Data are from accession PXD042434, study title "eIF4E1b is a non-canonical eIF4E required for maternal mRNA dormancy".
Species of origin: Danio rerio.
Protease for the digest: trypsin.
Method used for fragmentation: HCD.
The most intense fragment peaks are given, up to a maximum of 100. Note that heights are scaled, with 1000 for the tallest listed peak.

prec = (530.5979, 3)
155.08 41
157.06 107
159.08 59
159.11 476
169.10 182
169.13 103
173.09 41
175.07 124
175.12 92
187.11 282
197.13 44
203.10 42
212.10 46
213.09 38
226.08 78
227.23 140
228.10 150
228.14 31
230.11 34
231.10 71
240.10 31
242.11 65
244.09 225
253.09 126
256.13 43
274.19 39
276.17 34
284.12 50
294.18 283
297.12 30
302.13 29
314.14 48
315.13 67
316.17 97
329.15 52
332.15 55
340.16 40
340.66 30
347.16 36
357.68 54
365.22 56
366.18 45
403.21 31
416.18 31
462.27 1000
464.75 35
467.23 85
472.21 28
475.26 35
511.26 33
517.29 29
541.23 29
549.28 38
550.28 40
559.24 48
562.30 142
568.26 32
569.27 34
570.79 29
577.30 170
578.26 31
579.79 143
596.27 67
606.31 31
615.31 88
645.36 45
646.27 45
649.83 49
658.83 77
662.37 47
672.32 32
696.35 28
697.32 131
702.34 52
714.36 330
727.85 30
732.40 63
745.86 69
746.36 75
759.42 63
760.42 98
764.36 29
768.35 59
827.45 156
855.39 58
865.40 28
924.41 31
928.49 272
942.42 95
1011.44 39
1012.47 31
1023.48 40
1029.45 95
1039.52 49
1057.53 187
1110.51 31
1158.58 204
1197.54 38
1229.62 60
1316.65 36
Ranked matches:
1. VSSSATETIHDPAFK (prob. 0.99)
Modified residues: none; Calculated monoisotopic mass: 1588.7733 Da; Mass error: -0.9 ppm; Share of listed intensity explained: 65%; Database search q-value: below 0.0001; Species: Danio rerio; Observed mass: 1588.772 Da; Residues whose order the peaks leave open: F14-K15
Peak identities: int(AT-H2O) (155.08); int(SS-H2O) (157.06); int(SA) (159.08); a2 (159.11); b2-H2O (169.10); int(AT) (173.09); int(SS) (175.07); b2 (187.11); int(TE-CO) (203.10); int(DP) (213.09); int(TE) (231.10); int(HD) (253.09); b3-H2O (256.13); y2-H2O (276.17); int(DPA) (284.12); y2 (294.18); int(ATE) (302.13); int(TET-H2O) (314.14); int(PAF) (316.17); int(TET) (332.15); int(SSAT) (347.16); y6++ (357.68); y3 (365.22); int(IHD) (366.18); y4 (462.27); y8++ (464.75); int(TIHD) (467.23); y10-H2O++ (570.79); y5 (577.30); y10++ (579.79); y11-H2O++ (606.31); y11++ (615.31); y12-H2O++ (649.83); y12++ (658.83); y6-H2O (696.35); y13++ (702.34); y6 (714.36); y14++ (745.86); y14++ isotope (746.36); y7 (827.45); y8 (928.49); y9-H2O (1039.52); y9 (1057.53); b11-H2O (1110.51); y10 (1158.58); y11 (1229.62); y12 (1316.65)